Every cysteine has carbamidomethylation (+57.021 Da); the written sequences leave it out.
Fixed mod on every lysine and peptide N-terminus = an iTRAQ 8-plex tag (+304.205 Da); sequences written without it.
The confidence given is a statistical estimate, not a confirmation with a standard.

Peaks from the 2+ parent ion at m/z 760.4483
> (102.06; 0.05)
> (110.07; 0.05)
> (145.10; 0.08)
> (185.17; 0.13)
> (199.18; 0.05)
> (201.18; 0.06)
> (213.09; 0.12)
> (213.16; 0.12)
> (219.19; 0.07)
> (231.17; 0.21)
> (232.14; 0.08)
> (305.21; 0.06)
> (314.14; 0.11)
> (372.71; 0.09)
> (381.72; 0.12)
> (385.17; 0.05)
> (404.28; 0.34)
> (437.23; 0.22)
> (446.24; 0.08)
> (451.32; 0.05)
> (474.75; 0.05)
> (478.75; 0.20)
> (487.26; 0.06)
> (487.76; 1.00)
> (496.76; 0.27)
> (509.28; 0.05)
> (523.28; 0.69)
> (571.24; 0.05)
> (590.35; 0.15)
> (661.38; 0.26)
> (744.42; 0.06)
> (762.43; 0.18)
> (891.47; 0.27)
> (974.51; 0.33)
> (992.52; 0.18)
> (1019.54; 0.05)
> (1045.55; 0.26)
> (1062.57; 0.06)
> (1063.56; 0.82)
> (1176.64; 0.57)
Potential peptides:
  VGEATETALIVL | confident, 99%
Precursor mass error: +0.6 ppm
Peptide ends: one end was not made by the enzyme
Labelled peaks: Imm-E at 102.06 | y2-18 at 213.16 | y2 at 231.17 | whole tag at 305.21 | b1 at 404.28 | b3 at 590.35 | b4 at 661.38 | b5-18 at 744.42 | b5 at 762.43 | b6 at 891.47 | b7-18 at 974.51 | b7 at 992.52 | b8-18 at 1045.55 | b8 at 1063.56 | b9 at 1176.64

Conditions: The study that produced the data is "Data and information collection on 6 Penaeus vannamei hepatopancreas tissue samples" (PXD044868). The sample comes from Penaeus vannamei. Recorded for this sample: material: hepatopancreas; treatment: white spot syndrome virus infection; time: 12 h post infection. The digestion used trypsin. The instrument used was Q Exactive HF.